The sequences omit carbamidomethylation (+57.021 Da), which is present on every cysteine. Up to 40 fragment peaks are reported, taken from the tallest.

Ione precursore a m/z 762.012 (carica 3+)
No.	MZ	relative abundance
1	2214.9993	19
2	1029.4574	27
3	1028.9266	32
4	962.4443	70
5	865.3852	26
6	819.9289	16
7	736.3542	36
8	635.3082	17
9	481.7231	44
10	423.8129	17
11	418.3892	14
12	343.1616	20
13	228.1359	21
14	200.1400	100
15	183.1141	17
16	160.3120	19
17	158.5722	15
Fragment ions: 635.31 = y6; 736.35 = y7 +T; 865.39 = y8 +E; 962.44 = y9 +P; 481.72 = y9++; 228.14 = b2 +NI; 343.16 = b3 +D; 200.14 = a2
Call: NIDVNGSKDEYSPETESANSK (0.90)
Mods: none
Formula: C93H146N26O41
Bonds covered: 6 of 20
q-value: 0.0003
Precursor neutral mass: 2283.014 Da
Residues the ladder does not order: N1-I2, V4-S12, E16-K21

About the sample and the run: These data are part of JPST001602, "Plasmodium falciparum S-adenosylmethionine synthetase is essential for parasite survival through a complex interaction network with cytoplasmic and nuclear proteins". Biotin labelling (50 µM); streptavidin bead enrichment; SP3 tryptic digestion; nanoLC on HSS-T3 C18 with a 40-min gradient; Orbitrap Exploris 480 positive-mode DDA Top10; label-free quantification in MaxQuant; three technical replicates. Recorded for this sample: organism: Plasmodium falciparum; strain: NF54; extract: streptavidin pull-down of biotinylated proteins; method: nanoLC-MS/MS Orbitrap Exploris 480 DDA positive mode. The proteins had been digested by trypsin. Fragmentation by HCD.